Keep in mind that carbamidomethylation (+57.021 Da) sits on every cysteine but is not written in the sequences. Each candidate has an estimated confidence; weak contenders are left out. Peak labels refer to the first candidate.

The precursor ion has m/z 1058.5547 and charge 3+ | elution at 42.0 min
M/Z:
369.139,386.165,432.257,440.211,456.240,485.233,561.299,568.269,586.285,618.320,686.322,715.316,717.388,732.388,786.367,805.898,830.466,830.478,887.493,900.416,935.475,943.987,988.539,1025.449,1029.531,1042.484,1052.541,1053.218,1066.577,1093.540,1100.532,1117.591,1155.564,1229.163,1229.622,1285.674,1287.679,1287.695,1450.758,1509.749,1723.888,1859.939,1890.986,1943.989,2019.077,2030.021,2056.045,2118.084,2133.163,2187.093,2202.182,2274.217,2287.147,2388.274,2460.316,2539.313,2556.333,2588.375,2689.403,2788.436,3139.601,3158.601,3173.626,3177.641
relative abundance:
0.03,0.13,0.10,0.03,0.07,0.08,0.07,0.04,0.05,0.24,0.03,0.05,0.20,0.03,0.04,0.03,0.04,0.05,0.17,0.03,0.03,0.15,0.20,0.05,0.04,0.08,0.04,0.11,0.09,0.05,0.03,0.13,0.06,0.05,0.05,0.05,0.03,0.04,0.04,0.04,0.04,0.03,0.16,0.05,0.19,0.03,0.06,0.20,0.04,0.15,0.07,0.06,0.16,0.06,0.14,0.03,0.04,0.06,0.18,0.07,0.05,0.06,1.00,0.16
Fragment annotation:
369.139	b4-NH3
386.165	b4
432.257	y4
485.233	b5
561.299	y5
568.269	b6-H2O
586.285	b6
618.320	y6
715.316	b7
717.388	y7
786.367	b8
805.898	b16 2+
830.478	y8
887.493	y9
900.416	b9
935.475	b18-NH3 2+
943.987	b18 2+
988.539	y10
1025.449	b11-NH3
1042.484	b11
1052.541	precursor-H2O 3+
1066.577	y20 2+
1093.540	b21 2+
1117.591	y11
1155.564	b12
1285.674	y25-H2O 2+
1287.695	y13
1450.758	y14
1509.749	b15
1723.888	b17
1890.986	y18
1943.989	b19
2019.077	y19
2274.217	y22
2287.147	b22
2388.274	y23
2539.313	b25-NH3
2556.333	b25
2588.375	y25
2689.403	y26
2788.436	y27
3173.626	precursor
Peptide call: VGNDVTEANAALKPETLYGLETGLVGEGTVR, probability 0.90
Theoretical neutral mass: 3172.6252 Da | Precursor error: +5.4 ppm | From protein: Iron-regulated outer membrane virulence protein (CCNA_01196, A0A0H3C8V7) | Residues: 438-468 | Precursor neutral mass: 3172.642 Da | Stretches of unproven order: V1-D4, P14-E15, G28-R31

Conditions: This one is from Caulobacter vibrioides NA1000. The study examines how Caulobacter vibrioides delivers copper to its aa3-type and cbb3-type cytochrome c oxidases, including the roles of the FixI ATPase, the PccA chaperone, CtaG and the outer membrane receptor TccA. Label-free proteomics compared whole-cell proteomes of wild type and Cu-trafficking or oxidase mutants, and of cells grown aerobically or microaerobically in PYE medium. Recorded for this sample: strain: NA1000; material: whole cells. Digest: trypsin. The instrument used was timsTOF Pro.